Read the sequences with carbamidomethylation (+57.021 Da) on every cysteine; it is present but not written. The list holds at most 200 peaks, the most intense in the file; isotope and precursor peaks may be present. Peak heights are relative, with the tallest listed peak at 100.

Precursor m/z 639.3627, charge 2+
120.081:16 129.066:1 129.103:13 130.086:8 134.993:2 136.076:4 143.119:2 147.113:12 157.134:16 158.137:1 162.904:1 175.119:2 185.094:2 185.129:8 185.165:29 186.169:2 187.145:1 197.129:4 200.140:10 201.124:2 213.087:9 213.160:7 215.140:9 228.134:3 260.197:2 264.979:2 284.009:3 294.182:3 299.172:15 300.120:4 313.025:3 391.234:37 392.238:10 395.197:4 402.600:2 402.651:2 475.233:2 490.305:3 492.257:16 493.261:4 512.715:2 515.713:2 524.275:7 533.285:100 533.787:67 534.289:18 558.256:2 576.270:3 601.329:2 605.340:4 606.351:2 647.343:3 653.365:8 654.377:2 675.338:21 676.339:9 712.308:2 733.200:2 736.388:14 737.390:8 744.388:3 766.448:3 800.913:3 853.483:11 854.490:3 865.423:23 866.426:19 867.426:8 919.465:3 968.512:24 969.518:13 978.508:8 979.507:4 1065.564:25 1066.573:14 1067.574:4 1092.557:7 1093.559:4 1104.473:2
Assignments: 147.113 y1+; 294.182 y2+; 391.234 y3+; 490.305 y4+; 653.365 y5+; 766.448 y6+; 853.483 y7+; 968.512 y8+; 1065.564 y9+; 533.285 y9++; 213.160 b2+; 129.103 y1-H2O+; 130.086 y1-NH3+; 524.275 y9-H2O++; 185.165 a2+; 185.094 internal-PD-CO; 197.129 internal-VP; 201.124 internal-SL; 213.087 internal-PD; 300.120 internal-PDS; 576.270 internal-PDSLY; 675.338 internal-PDSLYV; 120.081 immonium F; 136.076 immonium Y; 186.169 a2+ M+1; 392.238 y3+ M+1; 533.787 y9++ M+1; 534.289 y9++ M+2; 676.339 internal-PDSLYV M+1; 854.490 y7+ M+1; 969.518 y8+ M+1; 1066.573 y9+ M+1; 1067.574 y9+ M+2
Leading candidate: LVPDSLYVPFK (prob. 99%)
Modifications: none
Elemental formula: C63H96N12O16
Calculated mass: 1276.7067 Da
Bonds covered: 9 of 10
Neutral mass: 1276.711 Da

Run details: Source species: Homo sapiens. Cleavage enzyme: trypsin. Peptides were fragmented with HCD.